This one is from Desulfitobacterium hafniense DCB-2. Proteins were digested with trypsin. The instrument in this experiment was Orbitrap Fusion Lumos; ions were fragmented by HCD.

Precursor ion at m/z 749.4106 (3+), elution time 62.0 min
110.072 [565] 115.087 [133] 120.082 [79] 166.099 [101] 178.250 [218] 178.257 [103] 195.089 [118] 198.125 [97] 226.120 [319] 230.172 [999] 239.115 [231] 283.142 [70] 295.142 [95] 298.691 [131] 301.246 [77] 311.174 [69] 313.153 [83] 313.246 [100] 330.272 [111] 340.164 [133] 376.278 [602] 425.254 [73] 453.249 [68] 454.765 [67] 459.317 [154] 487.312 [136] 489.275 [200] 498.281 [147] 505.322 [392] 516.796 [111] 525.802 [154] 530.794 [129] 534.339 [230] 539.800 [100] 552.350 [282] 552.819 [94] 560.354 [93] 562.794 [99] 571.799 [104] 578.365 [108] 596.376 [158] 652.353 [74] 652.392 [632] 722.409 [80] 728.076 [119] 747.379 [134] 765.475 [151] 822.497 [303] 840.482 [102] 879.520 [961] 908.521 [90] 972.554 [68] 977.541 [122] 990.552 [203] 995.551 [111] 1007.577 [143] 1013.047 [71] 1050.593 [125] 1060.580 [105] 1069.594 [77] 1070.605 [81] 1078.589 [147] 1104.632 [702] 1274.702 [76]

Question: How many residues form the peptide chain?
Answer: Number of residues: 16.

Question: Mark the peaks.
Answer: 376.278 = y1, 505.322 = y2, 652.392 = y3, 765.475 = y4, 822.497 = y5, 879.520 = y6, 1007.577 = y7, 1104.632 = y8, 552.819 = y8++, 239.115 = b2, 596.376 = b3, 298.691 = b3++, 908.521 = b6, 454.765 = b6++, 995.551 = b7, 498.281 = b7++, 571.799 = b8++, 487.312 = y2-H2O, 990.552 = y7-NH3, 1274.702 = y10-CH4SO, 578.365 = b3-H2O, 977.541 = b7-H2O, 489.275 = b7-H2O++, 1078.589 = b8-CH4SO, 562.794 = b8-H2O++, 728.076 = precursor-CH4SO+++, 198.125 = PQ-CO internal, 226.120 = PQ internal, 283.142 = PQG internal, 295.142 = PSQ-H2O internal, 313.153 = PSQ internal, 340.164 = PQGG internal, 453.249 = PQGGI internal, 459.317 = TK[+229.1629] internal, 110.072 = imm(H), 120.082 = imm(F), 230.172 = intact tag

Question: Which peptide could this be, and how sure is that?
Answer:
* HTK[+229.1629]PSQSM[+15.9949]PQGGIFEK[+229.1629] (confidence 0.99)